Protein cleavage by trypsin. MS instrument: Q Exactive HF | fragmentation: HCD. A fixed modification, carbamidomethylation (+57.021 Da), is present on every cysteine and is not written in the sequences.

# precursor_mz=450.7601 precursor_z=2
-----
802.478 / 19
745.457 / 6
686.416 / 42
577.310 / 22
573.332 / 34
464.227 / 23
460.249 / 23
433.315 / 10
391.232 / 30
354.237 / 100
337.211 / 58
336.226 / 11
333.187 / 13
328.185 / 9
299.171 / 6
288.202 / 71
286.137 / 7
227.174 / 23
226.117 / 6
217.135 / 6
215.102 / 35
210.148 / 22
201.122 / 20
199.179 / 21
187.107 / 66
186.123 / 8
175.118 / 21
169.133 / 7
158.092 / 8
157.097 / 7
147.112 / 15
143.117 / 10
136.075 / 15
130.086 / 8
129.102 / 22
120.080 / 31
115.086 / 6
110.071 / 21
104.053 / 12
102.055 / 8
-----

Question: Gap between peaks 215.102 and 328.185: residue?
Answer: The separation is 113.083, consistent with leucine or isoleucine (L/I) at residue mass 113.084.

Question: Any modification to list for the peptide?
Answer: No modification to report.

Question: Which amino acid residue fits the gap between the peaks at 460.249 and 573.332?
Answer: A gap of 113.083 fits leucine or isoleucine (L/I), residue mass 113.084.

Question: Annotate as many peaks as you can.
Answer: 175.118: y1 +R, 288.202: y2 +I, 460.249: y4 +GD, 573.332: y5 +L, 686.416: y6 +L, 215.102: b2 +DV, 328.185: b3 +L, 158.092: y1-NH3, 187.107: a2, 286.137: internal LGD

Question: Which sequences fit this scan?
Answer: DVLLGDIR (high)

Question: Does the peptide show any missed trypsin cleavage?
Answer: No site was missed.